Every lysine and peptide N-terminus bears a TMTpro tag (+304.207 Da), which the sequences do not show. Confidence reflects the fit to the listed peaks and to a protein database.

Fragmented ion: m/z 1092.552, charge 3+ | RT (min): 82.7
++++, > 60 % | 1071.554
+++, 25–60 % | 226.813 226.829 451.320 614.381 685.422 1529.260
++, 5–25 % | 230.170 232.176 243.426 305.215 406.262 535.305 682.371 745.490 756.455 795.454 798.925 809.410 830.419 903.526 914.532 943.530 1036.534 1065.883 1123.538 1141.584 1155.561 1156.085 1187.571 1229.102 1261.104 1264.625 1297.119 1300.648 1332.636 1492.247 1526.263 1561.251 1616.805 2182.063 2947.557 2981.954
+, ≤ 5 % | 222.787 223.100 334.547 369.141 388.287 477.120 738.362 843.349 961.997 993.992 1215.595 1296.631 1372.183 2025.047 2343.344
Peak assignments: tag ion = 305.215 | b1 = 406.262 | y1 = 451.320 | b2 = 535.305 | y2 = 614.381 | b3 = 682.371 | y3 = 685.422 | b9++ = 738.362 | y4 = 756.455 | b4 = 795.454 | b11++ = 830.419 | y5 = 903.526 | b14++ = 993.992 | y15++ = 1036.534 | b6-H2O = 1071.554 | y11 = 1616.805
Top hit: TEFLFM[Oxidation]DRDALPTEEEQFAAYK (99%)
Modifications: oxidation on M6
Calculated monoisotopic mass: 3274.6353 Da
Cleavages seen: 13 of 21
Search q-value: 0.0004

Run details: Proteins were digested with trypsin. What were the spectra measured on? Orbitrap Fusion Lumos.